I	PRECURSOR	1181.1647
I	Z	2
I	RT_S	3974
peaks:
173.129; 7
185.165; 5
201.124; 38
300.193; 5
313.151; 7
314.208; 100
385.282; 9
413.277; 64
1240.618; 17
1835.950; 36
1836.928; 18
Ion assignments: 1240.618 (y(12)); 1835.950 (y(18)); 201.124 (b(2) +SL); 314.208 (b(3) +L); 413.277 (b(4) +V); 173.129 (a(2)); 385.282 (a(4)); 313.151 (int PNT)
Likeliest peptide: SLLVIPNTLAVNAAQDSTDLVAK[Label:13C(6)15N(2)] - 60% or none of these - 40%
Measured neutral mass: 2360.315 Da

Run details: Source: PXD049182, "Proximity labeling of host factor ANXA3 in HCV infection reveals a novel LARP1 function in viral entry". The sample: organism: Homo sapiens; hepatitis C virus; strain: Huh7.5; material: cell lysate streptavidin pull-down; extract: biotinylated proteins, streptavidin enrichment, in-gel trypsin digest. The proteins underwent trypsin digestion. Fragmentation by HCD; spectra measured on Q Exactive.